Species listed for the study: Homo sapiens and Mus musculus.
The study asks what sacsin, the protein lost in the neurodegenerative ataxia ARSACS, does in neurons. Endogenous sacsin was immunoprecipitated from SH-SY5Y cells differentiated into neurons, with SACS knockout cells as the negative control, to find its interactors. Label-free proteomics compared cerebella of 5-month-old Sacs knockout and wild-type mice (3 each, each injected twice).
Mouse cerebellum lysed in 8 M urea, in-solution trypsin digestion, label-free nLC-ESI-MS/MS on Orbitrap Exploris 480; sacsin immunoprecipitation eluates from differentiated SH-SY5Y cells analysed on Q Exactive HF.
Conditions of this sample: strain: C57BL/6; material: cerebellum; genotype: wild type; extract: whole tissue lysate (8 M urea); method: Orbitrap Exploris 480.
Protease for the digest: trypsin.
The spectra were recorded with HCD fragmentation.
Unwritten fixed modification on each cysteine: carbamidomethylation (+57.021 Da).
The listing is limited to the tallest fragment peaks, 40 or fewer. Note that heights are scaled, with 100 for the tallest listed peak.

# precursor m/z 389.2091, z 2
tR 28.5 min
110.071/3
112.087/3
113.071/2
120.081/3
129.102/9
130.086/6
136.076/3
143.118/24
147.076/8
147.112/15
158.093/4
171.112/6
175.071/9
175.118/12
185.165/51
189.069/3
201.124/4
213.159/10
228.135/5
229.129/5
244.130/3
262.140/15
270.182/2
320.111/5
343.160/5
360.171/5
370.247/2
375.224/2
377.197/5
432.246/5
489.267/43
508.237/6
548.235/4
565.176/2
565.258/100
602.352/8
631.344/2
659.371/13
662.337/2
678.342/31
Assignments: 175.12: y(1), 377.20: y(3), 508.24: y(4), 565.26: y(5), 678.34: y(6), 213.16: b(2), 270.18: b(3), 158.09: y(1)-NH3, 229.13: y(2)-NH3, 360.17: y(3)-NH3, 548.24: y(5)-NH3, 185.17: a(2), 143.12: internal LG-CO, 171.11: internal LG, 189.07: internal GM, 320.11: internal GMM, 112.09: Imm-R-NH3
Peptide: VLGMMAR (99%)
PTMs: none
Chemical formula: C32H60N10O8S2
Calculated mass: 776.4037 Da
Precursor error: -0.1 ppm
Explained intensity: 62%
Cleavages seen: 5 of 6
Order taken from the database: M5-A6